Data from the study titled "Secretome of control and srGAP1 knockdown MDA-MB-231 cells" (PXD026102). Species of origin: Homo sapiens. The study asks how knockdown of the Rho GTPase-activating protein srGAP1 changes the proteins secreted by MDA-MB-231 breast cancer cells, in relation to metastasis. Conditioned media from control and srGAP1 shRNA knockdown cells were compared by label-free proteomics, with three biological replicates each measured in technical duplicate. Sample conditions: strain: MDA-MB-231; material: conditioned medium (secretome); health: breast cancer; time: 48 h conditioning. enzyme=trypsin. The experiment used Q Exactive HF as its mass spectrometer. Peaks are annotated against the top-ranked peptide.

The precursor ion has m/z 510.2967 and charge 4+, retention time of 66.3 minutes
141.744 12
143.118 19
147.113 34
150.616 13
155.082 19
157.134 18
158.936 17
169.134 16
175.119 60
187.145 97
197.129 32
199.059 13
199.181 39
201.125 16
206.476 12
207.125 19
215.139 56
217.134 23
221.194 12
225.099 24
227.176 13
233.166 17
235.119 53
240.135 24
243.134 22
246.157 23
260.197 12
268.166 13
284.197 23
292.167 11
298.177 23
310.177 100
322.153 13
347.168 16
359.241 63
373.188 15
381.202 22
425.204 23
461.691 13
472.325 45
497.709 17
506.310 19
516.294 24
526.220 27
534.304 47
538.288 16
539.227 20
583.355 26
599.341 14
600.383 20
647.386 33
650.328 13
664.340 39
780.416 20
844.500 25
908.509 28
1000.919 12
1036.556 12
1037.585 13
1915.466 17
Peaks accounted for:
147.113  y1
310.177  y2
425.204  y3
538.288  y4
780.416  y6
908.509  y7
534.304  b5
647.386  b6
292.167  y2-H2O
516.294  b5-H2O
506.310  a5
322.153  internal-PHS
Top candidate: LPHSVLLEIQKELLDYK
Assignment confidence: 99%
Other candidates: none in contention
Molecular formula: C95H156N22O27; Precursor mass error: +3.3 ppm; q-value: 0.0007; Protein: Phosphoserine aminotransferase (PSAT1, Q9Y617); Location: 17-33; Protein's organism: Homo sapiens; Observed mass: 2037.158 Da